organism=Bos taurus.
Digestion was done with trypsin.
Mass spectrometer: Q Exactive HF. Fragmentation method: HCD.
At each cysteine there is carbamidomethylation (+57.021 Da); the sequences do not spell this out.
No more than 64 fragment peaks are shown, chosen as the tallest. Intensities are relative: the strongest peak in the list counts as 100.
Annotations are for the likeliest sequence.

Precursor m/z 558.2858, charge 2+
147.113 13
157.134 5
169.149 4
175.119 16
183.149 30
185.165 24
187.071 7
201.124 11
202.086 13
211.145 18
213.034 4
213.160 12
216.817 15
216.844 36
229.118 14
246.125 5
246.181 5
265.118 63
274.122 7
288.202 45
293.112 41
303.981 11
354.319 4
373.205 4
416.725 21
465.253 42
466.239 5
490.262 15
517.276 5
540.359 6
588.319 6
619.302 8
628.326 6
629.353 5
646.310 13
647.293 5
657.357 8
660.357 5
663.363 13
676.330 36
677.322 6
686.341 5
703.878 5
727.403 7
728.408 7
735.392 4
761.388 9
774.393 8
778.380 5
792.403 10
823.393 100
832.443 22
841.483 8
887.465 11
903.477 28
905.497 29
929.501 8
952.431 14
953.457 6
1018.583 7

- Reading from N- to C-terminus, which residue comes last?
  Arginine, i.e. R.

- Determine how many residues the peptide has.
  It has 9 residues.

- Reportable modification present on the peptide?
  No modifications to list.

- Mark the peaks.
  * 175.119 = y1
* 187.071 = b2
* 288.202 = y2
* 416.725 = y6^2+
* 465.253 = y7^2+
* 588.319 = y4
* 735.392 = y5
* 832.443 = y6
* 929.501 = y7

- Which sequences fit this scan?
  {"GEPPFYHLR": "99%"}

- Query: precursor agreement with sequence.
  +1.0 ppm, based on a calculated m/z of 558.2853.

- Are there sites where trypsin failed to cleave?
  Missed cleavages: none.

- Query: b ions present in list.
  b2.

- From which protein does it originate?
  Metaxin (MTX3, A0AAA9RVH2), residues 155 to 163.